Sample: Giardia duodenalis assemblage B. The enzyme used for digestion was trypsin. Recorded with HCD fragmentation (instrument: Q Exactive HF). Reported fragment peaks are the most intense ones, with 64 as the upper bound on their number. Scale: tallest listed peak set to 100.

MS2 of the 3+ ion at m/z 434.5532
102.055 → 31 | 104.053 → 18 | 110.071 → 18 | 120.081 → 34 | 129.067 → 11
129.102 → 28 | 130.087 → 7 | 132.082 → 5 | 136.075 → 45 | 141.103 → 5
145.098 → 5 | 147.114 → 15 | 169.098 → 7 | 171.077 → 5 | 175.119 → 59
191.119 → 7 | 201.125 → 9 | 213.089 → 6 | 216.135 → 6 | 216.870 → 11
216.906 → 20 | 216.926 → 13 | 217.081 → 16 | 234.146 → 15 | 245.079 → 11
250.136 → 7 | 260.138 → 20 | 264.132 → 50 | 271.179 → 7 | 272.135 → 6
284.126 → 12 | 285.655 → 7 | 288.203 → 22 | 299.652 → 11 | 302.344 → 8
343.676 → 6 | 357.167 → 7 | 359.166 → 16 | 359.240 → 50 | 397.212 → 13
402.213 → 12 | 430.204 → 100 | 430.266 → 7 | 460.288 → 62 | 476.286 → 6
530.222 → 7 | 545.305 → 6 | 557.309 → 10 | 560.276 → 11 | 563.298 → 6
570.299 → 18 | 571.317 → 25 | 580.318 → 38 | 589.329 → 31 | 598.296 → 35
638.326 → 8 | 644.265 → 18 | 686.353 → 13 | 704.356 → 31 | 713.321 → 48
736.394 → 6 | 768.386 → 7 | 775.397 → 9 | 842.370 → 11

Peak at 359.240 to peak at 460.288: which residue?
The spacing of 101.048 matches threonine (T), whose residue mass is 101.048.

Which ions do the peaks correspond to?
y1 +R at 175.12, y2 +I at 288.20, y3 +A at 359.24, y4 +T at 460.29, y5 +E at 589.33, y6 +D at 704.36, y7 +A at 775.40, b3 +SRD at 359.17, b4 +A at 430.20, b5^2 +P at 264.13, b6 +A at 598.30, b6^2 at 299.65, b7 +D at 713.32, b7^2 at 357.17, b8 +E at 842.37, y2-NH3 at 271.18, y5-H2O at 571.32, y6-H2O at 686.35, y6-H2O^2 at 343.68, a6 at 570.30, AP-CO internal at 141.10, AP internal at 169.10, DE-CO internal at 217.08, DE internal at 245.08, RD internal at 272.14, DAP internal at 284.13, imm. E at 102.06

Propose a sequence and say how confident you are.
* SRDAPADETAIR: 99%

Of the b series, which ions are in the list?
b3, b4, b5, b6, b7 and b8.